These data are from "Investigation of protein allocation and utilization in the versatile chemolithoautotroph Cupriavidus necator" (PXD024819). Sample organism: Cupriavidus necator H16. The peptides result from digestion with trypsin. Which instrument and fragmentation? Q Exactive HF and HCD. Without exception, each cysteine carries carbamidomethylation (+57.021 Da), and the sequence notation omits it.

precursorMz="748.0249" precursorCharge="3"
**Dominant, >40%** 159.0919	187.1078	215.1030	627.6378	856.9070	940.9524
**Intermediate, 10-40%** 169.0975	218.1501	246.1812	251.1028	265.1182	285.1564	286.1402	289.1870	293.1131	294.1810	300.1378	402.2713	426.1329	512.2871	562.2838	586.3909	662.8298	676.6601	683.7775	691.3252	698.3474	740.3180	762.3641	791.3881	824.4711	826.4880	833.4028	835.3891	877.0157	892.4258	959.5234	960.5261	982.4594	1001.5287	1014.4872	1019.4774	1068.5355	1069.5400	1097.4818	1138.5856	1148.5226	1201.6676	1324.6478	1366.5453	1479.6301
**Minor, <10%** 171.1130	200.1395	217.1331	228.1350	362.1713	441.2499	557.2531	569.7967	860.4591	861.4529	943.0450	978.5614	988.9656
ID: DVFPAMWAGEHGGDADAIIAAK, very strong
Monoisotopic mass: 2241.0525 Da; Mass error: +0.2 ppm; Protein: Aspartyl/glutamyl-tRNA(Asn/Gln) amidotransferase subunit B (gatB, Q0KFG1); Protein's organism: Cupriavidus necator
Fragment annotation: y2 218.1501, y3 289.1870, y4 402.2713, y6 586.3909, y11 1001.5287, y12 1138.5856, y12++ 569.7967, y14 1324.6478, y14++ 662.8298, y15++ 698.3474, y16++ 791.3881, y17++ 856.9070, y18++ 892.4258, y19++ 940.9524, y19+++ 627.6378, y20++ 1014.4872, y20+++ 676.6601, b2 215.1030, b3 362.1713, y2-H2O 200.1395, a2 187.1078, internal PA 169.0975, internal PAM 300.1378, internal PAMWA 557.2531, imm. W 159.0919